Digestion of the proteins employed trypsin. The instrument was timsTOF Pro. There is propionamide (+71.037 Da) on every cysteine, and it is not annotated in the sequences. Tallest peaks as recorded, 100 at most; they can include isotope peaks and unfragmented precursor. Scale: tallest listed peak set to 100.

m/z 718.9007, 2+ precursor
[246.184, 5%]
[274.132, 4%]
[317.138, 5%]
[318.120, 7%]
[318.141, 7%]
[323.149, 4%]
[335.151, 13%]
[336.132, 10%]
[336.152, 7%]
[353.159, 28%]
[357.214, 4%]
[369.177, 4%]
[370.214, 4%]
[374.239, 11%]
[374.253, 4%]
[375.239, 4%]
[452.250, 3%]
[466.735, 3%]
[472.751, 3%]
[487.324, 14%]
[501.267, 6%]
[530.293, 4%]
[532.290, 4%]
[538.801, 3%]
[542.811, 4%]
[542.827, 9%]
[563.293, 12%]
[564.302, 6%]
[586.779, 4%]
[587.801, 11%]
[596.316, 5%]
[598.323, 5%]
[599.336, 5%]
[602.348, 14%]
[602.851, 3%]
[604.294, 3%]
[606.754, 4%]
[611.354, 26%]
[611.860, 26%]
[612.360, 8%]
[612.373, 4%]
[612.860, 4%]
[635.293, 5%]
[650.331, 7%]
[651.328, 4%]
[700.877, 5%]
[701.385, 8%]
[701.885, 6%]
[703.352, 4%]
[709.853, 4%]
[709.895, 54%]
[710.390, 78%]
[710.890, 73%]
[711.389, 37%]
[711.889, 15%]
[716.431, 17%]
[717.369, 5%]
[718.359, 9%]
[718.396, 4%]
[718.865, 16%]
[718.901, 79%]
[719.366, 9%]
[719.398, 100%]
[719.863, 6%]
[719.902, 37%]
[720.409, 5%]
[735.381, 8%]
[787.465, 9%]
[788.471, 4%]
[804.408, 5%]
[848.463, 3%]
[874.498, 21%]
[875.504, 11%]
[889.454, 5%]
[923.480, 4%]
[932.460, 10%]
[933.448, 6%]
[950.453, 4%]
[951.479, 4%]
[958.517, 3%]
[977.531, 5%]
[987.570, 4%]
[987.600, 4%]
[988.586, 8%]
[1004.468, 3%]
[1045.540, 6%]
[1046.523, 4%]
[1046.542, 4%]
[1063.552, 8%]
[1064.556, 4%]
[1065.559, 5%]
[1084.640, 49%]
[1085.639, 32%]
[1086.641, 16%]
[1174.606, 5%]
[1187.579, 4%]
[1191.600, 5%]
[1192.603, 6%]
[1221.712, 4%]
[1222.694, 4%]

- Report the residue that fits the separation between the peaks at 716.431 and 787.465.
  Difference 71.034, in line with alanine (A) (residue mass 71.037).

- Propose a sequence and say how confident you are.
  QSHPLSATQIQVK
Confidence: very strong, 99%

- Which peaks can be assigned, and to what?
  246.184 = y2; 374.239 = y3; 487.324 = y4; 716.431 = y6; 787.465 = y7; 874.498 = y8; 987.570 = y9; 1084.640 = y10; 542.827 = y10^2+; 1221.712 = y11; 611.354 = y11^2+; 353.159 = b3; 563.293 = b5; 650.331 = b6; 950.453 = b9; 1063.552 = b10; 532.290 = b10^2+; 1191.600 = b11; 596.316 = b11^2+; 357.214 = y3-NH3; 602.348 = y11-H2O^2+; 335.151 = b3-H2O; 336.132 = b3-NH3; 703.352 = b7-H2O; 804.408 = b8-H2O; 932.460 = b9-H2O; 933.448 = b9-NH3; 466.735 = b9-H2O^2+; 1045.540 = b10-H2O; 1046.523 = b10-NH3; 1174.606 = b11-NH3; 587.801 = b11-NH3^2+; 709.895 = p-H2O^2+; 710.390 = p-NH3^2+; 718.901 = p^2+; 598.323 = int. PLSATQ; 375.239 = y3 isotope; 602.851 = y11-H2O^2+ isotope; 611.860 = y11^2+ isotope; 612.360 = y11^2+ 2nd isotope; 612.860 = y11^2+ 3rd isotope; 710.890 = p-NH3^2+ isotope; 711.389 = p-NH3^2+ 2nd isotope; 711.889 = p-NH3^2+ 3rd isotope; 719.398 = p^2+ isotope; 719.902 = p^2+ 2nd isotope; 720.409 = p^2+ 3rd isotope; 788.471 = y7 isotope; 875.504 = y8 isotope; 1046.542 = b10-H2O isotope; 1064.556 = b10 isotope; 1065.559 = b10 2nd isotope; 1085.639 = y10 isotope; 1086.641 = y10 2nd isotope; 1192.603 = b11 isotope

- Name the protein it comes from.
  Spectrin alpha chain, non-erythrocytic 1 (SPTAN1, Q13813), residues 323 to 335.

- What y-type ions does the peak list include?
  y2, y3, y4, y6, y7, y8, y9, y10 and y11.

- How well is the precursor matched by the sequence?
  The m/z calculates to 718.8964, so the error is +5.9 ppm.

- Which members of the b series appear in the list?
  b3, b5, b6, b9, b10 and b11.